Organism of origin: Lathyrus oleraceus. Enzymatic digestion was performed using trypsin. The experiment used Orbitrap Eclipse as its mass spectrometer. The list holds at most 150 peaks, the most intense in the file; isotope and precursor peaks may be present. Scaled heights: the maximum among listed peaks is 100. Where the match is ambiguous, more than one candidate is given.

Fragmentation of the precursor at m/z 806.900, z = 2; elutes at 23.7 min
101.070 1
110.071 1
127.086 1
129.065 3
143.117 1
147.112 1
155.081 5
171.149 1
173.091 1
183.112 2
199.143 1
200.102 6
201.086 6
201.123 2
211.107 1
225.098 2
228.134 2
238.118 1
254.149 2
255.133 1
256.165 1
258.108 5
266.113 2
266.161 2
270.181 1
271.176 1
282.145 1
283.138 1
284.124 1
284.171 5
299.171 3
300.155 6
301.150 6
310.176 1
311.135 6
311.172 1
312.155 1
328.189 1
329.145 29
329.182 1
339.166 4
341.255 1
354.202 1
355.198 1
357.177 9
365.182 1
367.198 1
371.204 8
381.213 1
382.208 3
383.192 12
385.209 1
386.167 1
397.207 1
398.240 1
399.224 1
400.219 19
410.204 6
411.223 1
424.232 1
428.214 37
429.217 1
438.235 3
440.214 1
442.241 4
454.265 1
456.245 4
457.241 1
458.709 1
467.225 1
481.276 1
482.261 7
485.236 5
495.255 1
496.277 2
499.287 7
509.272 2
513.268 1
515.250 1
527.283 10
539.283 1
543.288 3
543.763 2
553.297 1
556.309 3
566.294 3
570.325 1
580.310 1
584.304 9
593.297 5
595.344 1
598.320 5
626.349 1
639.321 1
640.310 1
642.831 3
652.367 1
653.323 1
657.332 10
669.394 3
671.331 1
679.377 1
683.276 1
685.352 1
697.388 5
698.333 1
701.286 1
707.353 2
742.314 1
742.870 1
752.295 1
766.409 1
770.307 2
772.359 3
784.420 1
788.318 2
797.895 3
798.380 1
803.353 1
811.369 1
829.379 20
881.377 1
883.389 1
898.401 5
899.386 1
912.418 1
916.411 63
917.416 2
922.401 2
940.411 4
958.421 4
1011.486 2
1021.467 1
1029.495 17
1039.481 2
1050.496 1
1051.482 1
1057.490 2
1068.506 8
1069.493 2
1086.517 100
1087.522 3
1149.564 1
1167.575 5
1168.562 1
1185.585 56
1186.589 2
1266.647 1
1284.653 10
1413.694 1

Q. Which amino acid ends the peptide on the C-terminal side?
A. Lysine, written K.

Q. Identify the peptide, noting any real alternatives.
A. AGAEVVGISGDNTASHK
How sure: 99%

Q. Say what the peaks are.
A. a2 (101.07) | Imm-H (110.07) | b2 (129.07) | y1 (147.11) | int. TA-H2O (155.08) | int. VV-CO (171.15) | int. TA (173.09) | int. IS-H2O (183.11) | int. VV (199.14) | b3 (200.10) | int. AE (201.09) | int. IS (201.12) | int. SH (225.10) | int. VVG (256.17) | int. GAE (258.11) | y2-H2O (266.16) | int. VGI (270.18) | int. AEV-H2O (282.15) | y2 (284.17) | int. AEV (300.16) | a4 (301.15) | int. EVV-H2O (310.18) | b4-H2O (311.14) | int. EVV (328.19) | b4 (329.15) | int. GAEV (357.18) | y3 (371.20) | int. EVVG (385.21) | int. AEVV (399.22) | a5 (400.22) | b5-H2O (410.20) | y4-H2O (424.23) | b5 (428.21) | b5 isotope (429.22) | y4 (442.24) | y9++ (458.71) | a6 (499.29) | b6-H2O (509.27) | y10++ (515.25) | b6 (527.28) | y5 (543.29) | y11++ (543.76) | a7 (556.31) | b7-H2O (566.29) | b7 (584.30) | y12++ (593.30) | y6-H2O (639.32) | y6-NH3 (640.31) | y13++ (642.83) | y6 (657.33) | a8 (669.39) | b8-H2O (679.38) | b8 (697.39) | y14++ (707.35) | y15++ (742.87) | b9-H2O (766.41) | y7 (772.36) | b9 (784.42) | p-H2O++ (797.90) | p-NH3++ (798.38) | y8-H2O (811.37) | y8 (829.38) | y9-H2O (898.40) | y9-NH3 (899.39) | y9 (916.41) | y9 isotope (917.42) | y10-H2O (1011.49) | y10 (1029.50) | y11-H2O (1068.51) | y11-NH3 (1069.49) | y11 (1086.52) | y11 isotope (1087.52) | y12-H2O (1167.58) | y12-NH3 (1168.56) | y12 (1185.59) | y12 isotope (1186.59) | y13-H2O (1266.65) | y13 (1284.65) | y14 (1413.69)

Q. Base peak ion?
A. m/z 1086.517 corresponds to y11, i.e. the last 11 residues (GISGDNTASHK), charge 1+.

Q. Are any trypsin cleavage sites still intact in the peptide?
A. No missed cleavages.

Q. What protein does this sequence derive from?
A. Peroxiredoxin Q, chloroplastic (KIW84_040684, A0A9D5AKE0, Pisum sativum), residues 135 to 151.